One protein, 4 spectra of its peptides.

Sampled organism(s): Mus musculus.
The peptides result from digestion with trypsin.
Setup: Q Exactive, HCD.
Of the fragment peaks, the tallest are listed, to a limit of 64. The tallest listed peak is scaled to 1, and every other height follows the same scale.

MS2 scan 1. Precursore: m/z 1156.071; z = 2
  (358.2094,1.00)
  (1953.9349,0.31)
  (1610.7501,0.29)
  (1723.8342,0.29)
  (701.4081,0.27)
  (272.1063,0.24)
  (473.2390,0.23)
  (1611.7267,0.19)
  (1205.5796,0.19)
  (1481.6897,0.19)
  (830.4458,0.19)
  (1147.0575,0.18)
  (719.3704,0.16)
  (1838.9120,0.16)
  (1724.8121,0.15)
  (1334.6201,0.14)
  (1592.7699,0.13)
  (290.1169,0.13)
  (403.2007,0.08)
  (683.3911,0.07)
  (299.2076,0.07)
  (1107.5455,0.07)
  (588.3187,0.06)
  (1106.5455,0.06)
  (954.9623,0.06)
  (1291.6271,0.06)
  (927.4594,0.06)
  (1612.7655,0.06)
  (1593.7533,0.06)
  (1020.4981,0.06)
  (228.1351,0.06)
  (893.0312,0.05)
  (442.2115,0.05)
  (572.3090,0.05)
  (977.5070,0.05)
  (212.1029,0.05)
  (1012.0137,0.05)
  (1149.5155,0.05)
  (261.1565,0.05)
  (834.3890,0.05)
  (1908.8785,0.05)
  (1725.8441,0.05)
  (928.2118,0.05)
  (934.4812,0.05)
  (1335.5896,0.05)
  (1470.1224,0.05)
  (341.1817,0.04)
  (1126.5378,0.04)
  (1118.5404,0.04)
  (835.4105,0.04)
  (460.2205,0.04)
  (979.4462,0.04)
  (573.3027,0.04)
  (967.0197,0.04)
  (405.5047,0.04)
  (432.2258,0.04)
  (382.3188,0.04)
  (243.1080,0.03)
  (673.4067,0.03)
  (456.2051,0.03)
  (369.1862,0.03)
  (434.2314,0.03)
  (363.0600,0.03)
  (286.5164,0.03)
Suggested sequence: GTMLGKIEFEGQSVDFVDPNK (confident)
Peak labels: internal-PN at 212.1029 | y2 at 261.1565 | b3-H2O at 272.1063 | b3 at 290.1169 | internal-LGK at 299.2076 | y3-NH3 at 341.1817 | y3 at 358.2094 | b4 at 403.2007 | a5 at 432.2258 | b5-H2O at 442.2115 | y4-NH3 at 456.2051 | b5 at 460.2205 | y4 at 473.2390 | y5 at 572.3090 | b6 at 588.3187 | a7 at 673.4067 | b7-H2O at 683.3911 | b7 at 701.4081 | y6 at 719.3704 | b8 at 830.4458 | y7 at 834.3890 | y17++ at 954.9623 | b9 at 977.5070 | y9 at 1020.4981 | b10 at 1106.5455 | b10 13C at 1107.5455 | y20-H2O++ at 1118.5404 | p-H2O++ at 1147.0575 | y11 at 1205.5796 | b12 at 1291.6271 | y12 at 1334.6201 | y13 at 1481.6897 | b15 at 1592.7699 | y14 at 1610.7501 | y15 at 1723.8342 | b17 at 1838.9120 | b18 at 1953.9349

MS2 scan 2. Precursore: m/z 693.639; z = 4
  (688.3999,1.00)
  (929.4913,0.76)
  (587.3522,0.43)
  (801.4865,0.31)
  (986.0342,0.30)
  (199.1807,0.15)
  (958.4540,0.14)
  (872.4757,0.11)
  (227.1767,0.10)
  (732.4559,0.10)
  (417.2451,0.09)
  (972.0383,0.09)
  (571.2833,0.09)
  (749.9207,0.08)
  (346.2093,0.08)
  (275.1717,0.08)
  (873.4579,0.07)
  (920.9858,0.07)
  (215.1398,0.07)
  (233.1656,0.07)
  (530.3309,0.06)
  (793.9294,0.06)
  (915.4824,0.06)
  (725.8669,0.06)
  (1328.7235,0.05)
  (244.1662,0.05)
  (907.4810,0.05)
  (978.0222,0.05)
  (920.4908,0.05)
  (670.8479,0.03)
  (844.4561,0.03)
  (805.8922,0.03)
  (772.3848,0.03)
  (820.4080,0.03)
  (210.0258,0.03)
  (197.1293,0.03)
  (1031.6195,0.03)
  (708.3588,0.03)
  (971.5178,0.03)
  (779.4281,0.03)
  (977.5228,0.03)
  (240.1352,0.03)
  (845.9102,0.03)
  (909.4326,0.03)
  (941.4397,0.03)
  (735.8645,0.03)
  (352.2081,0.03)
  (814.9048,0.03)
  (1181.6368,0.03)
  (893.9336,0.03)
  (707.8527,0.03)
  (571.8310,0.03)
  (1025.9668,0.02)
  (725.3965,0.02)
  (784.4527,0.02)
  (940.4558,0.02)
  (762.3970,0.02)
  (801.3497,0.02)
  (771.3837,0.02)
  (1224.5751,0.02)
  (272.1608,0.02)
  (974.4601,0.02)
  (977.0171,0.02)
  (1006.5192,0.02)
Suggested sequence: ILESDRKEPLFGISTGNIITGLAAGAK (confident)
Peak labels: internal-IT-H2O at 197.1293 | a2 at 199.1807 | internal-IT at 215.1398 | b2 at 227.1767 | internal-ITG at 272.1608 | y3 at 275.1717 | y4 at 346.2093 | y5 at 417.2451 | y6 at 530.3309 | y7 at 587.3522 | y8 at 688.3999 | b13++ at 749.9207 | y9-NH3 at 784.4527 | y9 at 801.4865 | b16++ at 872.4757 | b17-H2O++ at 920.4908 | b17-NH3++ at 920.9858 | b17++ at 929.4913 | b8 at 971.5178 | b18-NH3++ at 977.5228 | b18-NH3++ 13C at 978.0222 | b18++ at 986.0342 | b11 at 1328.7235

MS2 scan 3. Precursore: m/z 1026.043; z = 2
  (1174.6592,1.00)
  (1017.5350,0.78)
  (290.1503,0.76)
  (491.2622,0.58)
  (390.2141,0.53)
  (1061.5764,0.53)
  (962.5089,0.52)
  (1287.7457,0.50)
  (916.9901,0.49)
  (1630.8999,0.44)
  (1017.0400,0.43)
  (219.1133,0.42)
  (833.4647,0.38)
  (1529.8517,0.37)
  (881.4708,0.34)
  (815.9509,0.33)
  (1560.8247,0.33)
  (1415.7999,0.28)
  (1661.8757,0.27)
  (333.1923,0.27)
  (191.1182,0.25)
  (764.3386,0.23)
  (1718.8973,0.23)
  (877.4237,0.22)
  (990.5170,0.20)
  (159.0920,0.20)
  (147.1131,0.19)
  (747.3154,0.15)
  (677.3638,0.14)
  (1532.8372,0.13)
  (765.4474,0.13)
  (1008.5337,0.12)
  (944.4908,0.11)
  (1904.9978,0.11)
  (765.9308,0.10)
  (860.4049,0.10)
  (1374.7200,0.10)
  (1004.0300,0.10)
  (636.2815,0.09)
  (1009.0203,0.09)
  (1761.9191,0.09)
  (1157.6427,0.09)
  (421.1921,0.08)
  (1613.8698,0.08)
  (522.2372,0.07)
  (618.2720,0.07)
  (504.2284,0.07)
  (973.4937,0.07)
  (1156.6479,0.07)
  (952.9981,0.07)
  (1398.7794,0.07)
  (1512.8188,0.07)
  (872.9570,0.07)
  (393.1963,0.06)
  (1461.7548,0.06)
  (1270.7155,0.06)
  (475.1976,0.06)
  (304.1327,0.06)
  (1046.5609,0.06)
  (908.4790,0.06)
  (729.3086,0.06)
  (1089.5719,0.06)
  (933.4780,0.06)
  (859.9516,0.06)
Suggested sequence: AFAMTNQILVERSVTGWK (confident)
Peak labels: y1 at 147.1131 | immonium W at 159.0920 | a2 at 191.1182 | b2 at 219.1133 | b3 at 290.1503 | internal-AMT at 304.1327 | y2 at 333.1923 | y3 at 390.2141 | a4 at 393.1963 | b4 at 421.1921 | internal-MTNQ at 475.1976 | y4 at 491.2622 | b5-H2O at 504.2284 | b5 at 522.2372 | b6-H2O at 618.2720 | b6 at 636.2815 | y6 at 677.3638 | b7-NH3 at 747.3154 | b7 at 764.3386 | y14++ at 815.9509 | y7 at 833.4647 | b16++ at 859.9516 | b8-NH3 at 860.4049 | y15-NH3++ at 872.9570 | b8 at 877.4237 | y15++ at 881.4708 | y16-NH3++ at 908.4790 | y16++ at 916.9901 | y8-H2O at 944.4908 | b17++ at 952.9981 | y8 at 962.5089 | b9-NH3 at 973.4937 | b9 at 990.5170 | p-H2O++ at 1017.0400 | p-NH3++ at 1017.5350 | y9 at 1061.5764 | b10 at 1089.5719 | y10-H2O at 1156.6479 | y10-NH3 at 1157.6427 | y10 at 1174.6592 | y11-NH3 at 1270.7155 | y11 at 1287.7457 | b12 at 1374.7200 | y12-NH3 at 1398.7794 | y12 at 1415.7999 | b13 at 1461.7548 | y13-NH3 at 1512.8188 | y13 at 1529.8517 | a14 at 1532.8372 | b14 at 1560.8247 | y14-NH3 at 1613.8698 | y14 at 1630.8999 | b15 at 1661.8757 | b16 at 1718.8973 | y15 at 1761.9191

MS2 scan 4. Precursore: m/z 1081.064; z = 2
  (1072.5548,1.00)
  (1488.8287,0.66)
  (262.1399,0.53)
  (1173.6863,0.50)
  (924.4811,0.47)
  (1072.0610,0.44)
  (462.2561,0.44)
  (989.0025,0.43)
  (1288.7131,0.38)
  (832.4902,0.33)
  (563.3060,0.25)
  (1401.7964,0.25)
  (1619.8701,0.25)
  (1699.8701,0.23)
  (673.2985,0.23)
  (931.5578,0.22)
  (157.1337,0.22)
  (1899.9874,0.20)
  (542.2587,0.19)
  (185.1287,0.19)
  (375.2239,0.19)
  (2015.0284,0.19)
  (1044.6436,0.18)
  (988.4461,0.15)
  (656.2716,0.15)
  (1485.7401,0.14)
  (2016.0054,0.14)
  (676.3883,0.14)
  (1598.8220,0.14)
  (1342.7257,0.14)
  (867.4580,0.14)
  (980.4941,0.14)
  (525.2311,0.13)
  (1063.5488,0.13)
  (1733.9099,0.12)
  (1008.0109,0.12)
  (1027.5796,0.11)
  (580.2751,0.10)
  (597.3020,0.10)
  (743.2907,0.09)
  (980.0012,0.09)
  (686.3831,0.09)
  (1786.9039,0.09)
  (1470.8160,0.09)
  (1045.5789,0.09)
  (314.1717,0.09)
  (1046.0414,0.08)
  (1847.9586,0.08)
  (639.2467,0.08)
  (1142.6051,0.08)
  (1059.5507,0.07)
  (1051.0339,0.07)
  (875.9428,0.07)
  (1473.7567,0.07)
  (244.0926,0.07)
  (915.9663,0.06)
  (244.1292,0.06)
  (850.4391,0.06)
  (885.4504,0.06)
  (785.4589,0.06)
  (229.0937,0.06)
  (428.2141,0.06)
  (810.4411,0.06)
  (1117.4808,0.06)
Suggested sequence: ALENNMSLDEIVRLTSIDK (confident)
Peak labels: a2 at 157.1337 | b2 at 185.1287 | internal-NN at 229.0937 | internal-EN at 244.0926 | y2-H2O at 244.1292 | y2 at 262.1399 | b3 at 314.1717 | y3 at 375.2239 | b4 at 428.2141 | y4 at 462.2561 | b5-NH3 at 525.2311 | b5 at 542.2587 | y5 at 563.3060 | b6-NH3 at 656.2716 | b6 at 673.2985 | y6 at 676.3883 | y14++ at 810.4411 | y7 at 832.4902 | b15++ at 850.4391 | y15++ at 867.4580 | b16-NH3++ at 885.4504 | y16-NH3++ at 915.9663 | y16++ at 924.4811 | y8 at 931.5578 | y17-H2O++ at 980.0012 | y17-NH3++ at 980.4941 | b9 at 988.4461 | y17++ at 989.0025 | b18++ at 1008.0109 | y9 at 1044.6436 | p-H2O++ at 1072.0610 | p-NH3++ at 1072.5548 | b10 at 1117.4808 | y10 at 1173.6863 | y11 at 1288.7131 | y12 at 1401.7964 | y13-H2O at 1470.8160 | b13 at 1485.7401 | y13 at 1488.8287 | b14 at 1598.8220 | y14 at 1619.8701 | b15 at 1699.8701 | y15 at 1733.9099 | b16 at 1786.9039 | y16 at 1847.9586 | b17 at 1899.9874 | b18 at 2015.0284

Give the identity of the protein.
Carbamoyl-phosphate synthase [ammonia], mitochondrial (Cps1, Q8C196).

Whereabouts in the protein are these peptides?
GTMLGKIEFEGQSVDFVDPNK (177-197), ILESDRKEPLFGISTGNIITGLAAGAK (281-307), AFAMTNQILVERSVTGWK (613-630), ALENNMSLDEIVRLTSIDK (857-875).

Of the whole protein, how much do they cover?
The covered part amounts to 85 of 1500 residues (6%).